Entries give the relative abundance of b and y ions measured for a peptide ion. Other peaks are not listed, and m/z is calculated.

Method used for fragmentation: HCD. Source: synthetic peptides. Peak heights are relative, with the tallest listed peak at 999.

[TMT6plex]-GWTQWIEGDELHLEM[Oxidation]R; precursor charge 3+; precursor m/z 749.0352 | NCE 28
BEGIN PEAKS
175.119/70 [y1]
322.154/197 [y2]
351.174/314 [y5++]
407.716/151 [y6++]
451.197/186 [y3]
472.237/151 [y7++]
473.271/81 [b2]
529.750/58 [y8++]
558.261/290 [y9++]
564.281/256 [y4]
574.319/116 [b3]
622.782/197 [y10++]
679.324/116 [y11++]
701.340/372 [y5]
702.377/999 [b4]
772.364/81 [y12++]
814.424/105 [y6]
841.412/232 [b12++]
888.457/546 [b5]
897.954/81 [b13++]
943.467/46 [y7]
962.476/186 [b14++]
1001.541/186 [b6]
1035.993/23 [b15++]
1058.494/35 [y8]
1115.515/163 [y9]
1130.583/93 [b7]
1187.605/12 [b8]
1244.558/186 [y10]
1302.632/46 [b9]
1357.642/46 [y11]
1431.674/46 [b10]
1544.758/35 [b11]
END PEAKS

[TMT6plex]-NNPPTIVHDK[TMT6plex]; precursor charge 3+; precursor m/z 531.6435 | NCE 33
BEGIN PEAKS
314.684/999 [y3++]
344.213/60 [b1]
364.219/250 [y4++]
376.276/430 [y1]
420.761/40 [y5++]
458.256/509 [b2]
491.303/639 [y2]
519.811/20 [y7++]
551.814/40 [b8++]
555.309/50 [b3]
568.337/90 [y8++]
609.327/40 [b9++]
628.362/599 [y3]
727.430/150 [y4]
753.409/270 [b5]
840.514/30 [y5]
866.493/230 [b6]
941.562/20 [y6]
965.562/140 [b7]
1038.615/20 [y7]
END PEAKS

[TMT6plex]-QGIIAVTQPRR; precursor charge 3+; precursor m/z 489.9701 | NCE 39
BEGIN PEAKS
175.119/480 [y1]
214.640/90 [y3++]
278.669/30 [y4++]
329.193/120 [y5++]
331.220/10 [y2]
358.229/130 [b1]
378.727/60 [y6++]
414.246/100 [y7++]
415.250/450 [b2]
428.273/220 [y3]
470.788/70 [y8++]
527.330/70 [y9++]
528.334/999 [b3]
555.841/150 [y10++]
556.331/140 [y4]
641.418/500 [b4]
647.396/110 [b10++]
657.379/350 [y5]
712.456/450 [b5]
756.448/60 [y6]
811.524/80 [b6]
827.485/90 [y7]
912.572/20 [b7]
940.569/40 [y8]
1040.630/10 [b8]
1110.674/20 [y10]
END PEAKS

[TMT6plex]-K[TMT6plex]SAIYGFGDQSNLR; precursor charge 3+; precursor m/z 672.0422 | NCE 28
BEGIN PEAKS
175.119/160 [y1]
294.218/50 [b1++]
373.252/420 [b3++]
429.794/599 [b4++]
468.730/50 [y8++]
489.278/70 [y4]
511.326/569 [b5++]
539.837/410 [b6++]
613.371/240 [b7++]
617.337/629 [y5]
641.882/110 [b8++]
699.395/999 [b9++]
732.363/60 [y6]
763.424/120 [b10++]
789.385/210 [y7]
806.940/70 [b11++]
858.581/90 [b4]
863.962/100 [b12++]
920.504/60 [b13++]
936.453/120 [y8]
993.475/280 [y9]
1156.538/210 [y10]
1269.622/50 [y11]
END PEAKS